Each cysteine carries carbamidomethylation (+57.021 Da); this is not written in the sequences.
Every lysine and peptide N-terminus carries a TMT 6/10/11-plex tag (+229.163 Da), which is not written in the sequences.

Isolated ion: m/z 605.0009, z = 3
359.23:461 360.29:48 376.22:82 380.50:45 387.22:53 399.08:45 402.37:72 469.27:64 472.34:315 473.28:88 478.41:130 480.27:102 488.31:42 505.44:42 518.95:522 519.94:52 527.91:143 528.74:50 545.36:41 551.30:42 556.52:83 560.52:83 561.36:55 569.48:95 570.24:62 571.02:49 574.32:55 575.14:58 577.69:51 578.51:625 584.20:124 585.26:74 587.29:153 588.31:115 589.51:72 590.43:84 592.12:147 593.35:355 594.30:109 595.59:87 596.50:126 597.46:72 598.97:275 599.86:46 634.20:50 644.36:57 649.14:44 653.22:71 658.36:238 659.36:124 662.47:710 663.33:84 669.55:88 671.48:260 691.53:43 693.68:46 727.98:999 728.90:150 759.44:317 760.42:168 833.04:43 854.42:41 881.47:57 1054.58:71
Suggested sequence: AGYLGYTVTWLPSR, firm
Mods: only the fixed ones
Chemical formula: C83[13C]4H130N19[15N]O22
Calculated mass: 1811.9773 Da
Precursor mass error: +2.0 ppm
Intensity explained: 64%
Taxon: Homo sapiens
Observed mass: 1811.981 Da
Stretches of unproven order: A1-L4, P12-R14
What each peak is: 359.23: y3, 472.34: y4, 658.36: y5, 759.44: y6, 480.27: y8(2+), 590.43: y10(2+), 691.53: b5, 854.42: b6, 478.41: b7(2+), 1054.58: b8, 527.91: b8(2+), 578.51: b9(2+), 671.48: b10(2+), 727.98: b11(2+), 518.95: b8-18(2+), 569.48: b9-18(2+), 662.47: b10-18(2+), 598.97: prec-18(3+), 360.29: y3 13C, 473.28: y4 13C, 659.36: y5 13C, 760.42: y6 13C

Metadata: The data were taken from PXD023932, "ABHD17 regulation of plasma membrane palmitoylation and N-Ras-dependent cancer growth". The sample under study is from Homo sapiens. Conditions of this sample: strain: OCI-AML3; material: cells. Digestion was done with trypsin. Fragmentation | CID. Low-resolution MS/MS; allow 0.5 m/z on fragment masses.